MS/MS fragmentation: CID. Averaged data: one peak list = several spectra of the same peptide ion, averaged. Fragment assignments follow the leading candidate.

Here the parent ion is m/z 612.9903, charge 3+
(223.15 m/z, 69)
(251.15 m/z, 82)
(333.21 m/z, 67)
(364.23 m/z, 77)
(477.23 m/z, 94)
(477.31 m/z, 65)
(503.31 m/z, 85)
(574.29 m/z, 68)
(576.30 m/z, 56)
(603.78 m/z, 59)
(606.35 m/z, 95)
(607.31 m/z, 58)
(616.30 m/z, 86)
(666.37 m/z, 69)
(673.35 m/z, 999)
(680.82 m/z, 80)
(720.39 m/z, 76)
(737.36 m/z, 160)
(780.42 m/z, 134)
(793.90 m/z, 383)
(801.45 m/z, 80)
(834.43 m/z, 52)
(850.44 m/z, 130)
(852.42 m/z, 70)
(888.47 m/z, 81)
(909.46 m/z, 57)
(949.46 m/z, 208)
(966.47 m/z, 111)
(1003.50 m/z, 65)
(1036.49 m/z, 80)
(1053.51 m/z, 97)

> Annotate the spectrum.
- 477.23: y4
- 576.30: y5 +V
- 673.35: y6 +P
- 801.45: y7 +K
- 888.47: y8 +S
- 1003.50: y9 +D
- 616.30: y11(2+) +NN
- 680.82: y12(2+) +E
- 737.36: y13(2+) +L
- 793.90: y14(2+) +I
- 850.44: y15(2+) +I
- 251.15: b2 +HI
- 364.23: b3 +I
- 477.31: b4 +L
- 606.35: b5 +E
- 720.39: b6 +N
- 834.43: b7 +N
- 949.46: b8 +D
- 1036.49: b9 +S
- 574.29: b10-NH3(2+)
- 223.15: a2
- 607.31: parent-NH3(3+)

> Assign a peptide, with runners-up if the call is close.
HIILENNDSKPVTNSR
Assignment confidence: firm, 99%

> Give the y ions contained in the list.
y4, y5, y6, y7, y8, y9, y11, y12, y13, y14 and y15.

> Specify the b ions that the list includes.
b2, b3, b4, b5, b6, b7, b8 and b9.

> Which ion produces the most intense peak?
At m/z 673.35: y6, corresponding to the last 6 residues (PVTNSR), charge 1+.